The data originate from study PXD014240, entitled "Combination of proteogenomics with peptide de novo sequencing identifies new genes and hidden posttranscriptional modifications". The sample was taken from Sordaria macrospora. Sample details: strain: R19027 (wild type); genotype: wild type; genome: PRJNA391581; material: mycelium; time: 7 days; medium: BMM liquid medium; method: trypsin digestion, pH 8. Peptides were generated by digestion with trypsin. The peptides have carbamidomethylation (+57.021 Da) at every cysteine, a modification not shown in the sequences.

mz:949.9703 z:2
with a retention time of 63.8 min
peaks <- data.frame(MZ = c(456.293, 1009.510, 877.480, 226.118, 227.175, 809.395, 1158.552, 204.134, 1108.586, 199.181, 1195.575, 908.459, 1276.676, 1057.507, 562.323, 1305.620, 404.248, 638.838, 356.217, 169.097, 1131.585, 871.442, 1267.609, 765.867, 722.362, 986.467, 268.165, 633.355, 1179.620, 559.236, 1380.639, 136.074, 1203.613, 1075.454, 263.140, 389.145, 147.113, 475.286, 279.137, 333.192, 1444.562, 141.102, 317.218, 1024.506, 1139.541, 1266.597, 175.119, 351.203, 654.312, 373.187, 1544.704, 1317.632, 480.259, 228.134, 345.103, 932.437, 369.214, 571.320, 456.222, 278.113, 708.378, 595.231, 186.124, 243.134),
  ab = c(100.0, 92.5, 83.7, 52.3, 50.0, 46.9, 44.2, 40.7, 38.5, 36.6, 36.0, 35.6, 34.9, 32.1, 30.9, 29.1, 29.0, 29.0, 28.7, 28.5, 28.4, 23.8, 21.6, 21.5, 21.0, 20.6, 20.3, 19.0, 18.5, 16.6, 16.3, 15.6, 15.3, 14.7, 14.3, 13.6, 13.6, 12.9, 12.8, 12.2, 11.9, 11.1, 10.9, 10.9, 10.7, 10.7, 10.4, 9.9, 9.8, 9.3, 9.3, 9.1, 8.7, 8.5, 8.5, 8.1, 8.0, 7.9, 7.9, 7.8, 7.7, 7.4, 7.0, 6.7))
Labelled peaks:
147.113: y1+ +K
204.134: y2+ +G
317.218: y3+ +I
404.248: y4+ +S
475.286: y5+ +A
562.323: y6+ +S
633.355: y7+ +A
877.480: y9+ +PF
1024.506: y10+ +M(+15.99)
1195.575: y12+ +GN
227.175: b2+ +LL
356.217: b3+ +E
186.124: y2-H2O+
1131.585: y12-CH4SO+
199.181: a2+
136.074: Imm-Y
Suggested sequence: LLEYNAGNM(+15.99)PFASASIGK, probability 99%
Bond coverage: 12 of 17
Protein: glycine--tRNA ligase (SMACR_08842, A0A8S8ZGD1)
Measured neutral mass: 1897.926 Da
Residues whose order the peaks leave open: Y4-A6, G7-N8, P10-F11